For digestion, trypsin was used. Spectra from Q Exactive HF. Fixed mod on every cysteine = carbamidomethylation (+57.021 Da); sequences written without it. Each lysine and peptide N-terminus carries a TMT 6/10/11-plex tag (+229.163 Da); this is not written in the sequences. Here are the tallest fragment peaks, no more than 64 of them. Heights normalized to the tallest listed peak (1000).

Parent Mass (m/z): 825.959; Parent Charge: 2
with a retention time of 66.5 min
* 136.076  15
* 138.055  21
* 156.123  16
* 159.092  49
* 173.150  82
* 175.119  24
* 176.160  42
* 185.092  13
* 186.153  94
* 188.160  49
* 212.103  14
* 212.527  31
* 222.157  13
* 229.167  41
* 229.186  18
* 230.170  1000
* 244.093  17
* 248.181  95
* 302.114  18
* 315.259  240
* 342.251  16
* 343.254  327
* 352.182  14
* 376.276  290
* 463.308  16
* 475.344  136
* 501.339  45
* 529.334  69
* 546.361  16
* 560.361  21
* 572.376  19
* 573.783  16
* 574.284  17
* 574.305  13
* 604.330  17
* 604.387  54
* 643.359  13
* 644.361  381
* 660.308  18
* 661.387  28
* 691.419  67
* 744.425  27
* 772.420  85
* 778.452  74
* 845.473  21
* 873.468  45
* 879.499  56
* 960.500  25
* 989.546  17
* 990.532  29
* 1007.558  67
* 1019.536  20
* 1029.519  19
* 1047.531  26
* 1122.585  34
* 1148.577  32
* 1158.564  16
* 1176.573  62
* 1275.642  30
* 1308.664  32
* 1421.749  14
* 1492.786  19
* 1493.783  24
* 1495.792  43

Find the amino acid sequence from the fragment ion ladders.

The neutral mass is 1649.903 Da for the 2+ precursor at m/z 825.959.

y series, read from the C-terminus, beginning at water plus a proton (19.018):
y1 376.276: +357.258 = K(+229.16)
y2 475.344: +99.068 = V
y3 604.387: +129.043 = E
y4 691.419: +87.032 = S
y5 778.452: +87.033 = S
y6 879.499: +101.047 = T
y7 1007.558: +128.059 = Q
y8 1122.585: +115.027 = D
y9 1308.664: +186.079 = W
Spacing between the final y ion and MH+: 342.25 = L/I with the terminal +229.16

b fragments, read from the N-terminus, starting with one proton (1.007):
b1 343.254: +342.247 = L/I with the terminal +229.16
b2 529.334: +186.080 = W
b3 644.361: +115.027 = D
b4 772.420: +128.059 = Q
b5 873.468: +101.048 = T
b6 960.500: +87.032 = S
b7 1047.531: +87.031 = S
b8 1176.573: +129.042 = E
b9 1275.642: +99.069 = V
End of the b ladder to MH+ - H2O: 357.26 = K(+229.16)

Match: LWDQTSSEVK, calculated mass 1649.903 Da. The mass differences alone cannot distinguish L from I.

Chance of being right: 0.99
Annotation: 159.092 (Imm-W), 230.170 (tag ion), 244.093 (int(DQ)), 302.114 (int(WD)), 315.259 (a1), 343.254 (b1), 376.276 (y1), 475.344 (y2), 501.339 (a2), 529.334 (b2), 604.387 (y3), 644.361 (b3), 691.419 (y4), 744.425 (a4), 772.420 (b4), 778.452 (y5), 845.473 (a5), 873.468 (b5), 879.499 (y6), 960.500 (b6), 989.546 (y7-H2O), 990.532 (y7-NH3), 1007.558 (y7), 1019.536 (a7), 1029.519 (b7-H2O), 1047.531 (b7), 1122.585 (y8), 1148.577 (a8), 1158.564 (b8-H2O), 1176.573 (b8), 1275.642 (b9), 1308.664 (y9)